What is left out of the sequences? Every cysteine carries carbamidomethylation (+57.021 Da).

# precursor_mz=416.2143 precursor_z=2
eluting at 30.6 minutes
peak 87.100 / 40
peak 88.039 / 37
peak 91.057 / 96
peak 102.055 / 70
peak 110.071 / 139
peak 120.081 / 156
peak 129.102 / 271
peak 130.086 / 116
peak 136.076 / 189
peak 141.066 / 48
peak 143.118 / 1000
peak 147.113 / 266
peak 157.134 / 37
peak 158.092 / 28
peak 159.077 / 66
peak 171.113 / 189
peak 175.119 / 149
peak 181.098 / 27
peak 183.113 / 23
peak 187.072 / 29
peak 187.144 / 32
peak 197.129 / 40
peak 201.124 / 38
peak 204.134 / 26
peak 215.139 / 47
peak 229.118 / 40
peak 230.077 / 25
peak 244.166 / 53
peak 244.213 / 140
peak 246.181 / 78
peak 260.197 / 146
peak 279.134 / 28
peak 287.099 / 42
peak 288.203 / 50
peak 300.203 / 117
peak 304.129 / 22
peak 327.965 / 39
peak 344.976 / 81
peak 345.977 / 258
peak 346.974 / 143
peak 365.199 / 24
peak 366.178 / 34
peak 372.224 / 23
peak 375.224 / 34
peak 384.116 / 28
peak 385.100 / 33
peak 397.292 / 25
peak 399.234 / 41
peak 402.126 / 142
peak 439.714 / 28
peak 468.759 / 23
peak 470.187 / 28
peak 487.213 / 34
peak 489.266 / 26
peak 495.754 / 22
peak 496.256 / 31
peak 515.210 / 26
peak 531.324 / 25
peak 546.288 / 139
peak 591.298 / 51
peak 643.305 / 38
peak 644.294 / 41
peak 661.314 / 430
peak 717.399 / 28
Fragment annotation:
147.11  y1
260.20  y2
375.22  y3
489.27  y4
546.29  y5
661.31  y6
171.11  b2
129.10  y1-18
130.09  y1-17
643.31  y6-18
644.29  y6-17
143.12  a2
201.12  internal LD-28
229.12  internal LD
230.08  internal ND
287.10  internal DGN
402.13  internal DGND
88.04  imm D
Sequences that fit: {"GLDGNDLK": 0.99}
Error: +0.8 ppm
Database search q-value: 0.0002
Taxon: Entamoeba histolytica
Measured neutral mass: 830.414 Da
Residues whose order the peaks leave open: G1-L2

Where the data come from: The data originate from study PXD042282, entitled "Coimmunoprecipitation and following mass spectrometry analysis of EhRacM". Sample origin: Entamoeba histolytica HM-1:IMSS. Recorded for this sample: strain: HM-1:IMSS; material: trophozoites; genotype: HA-EhRacM overexpression; treatment: DSP crosslinking; medium: BIS medium; extract: anti-HA co-immunoprecipitation eluate. The protease used was trypsin. Instrument = Orbitrap Fusion Lumos.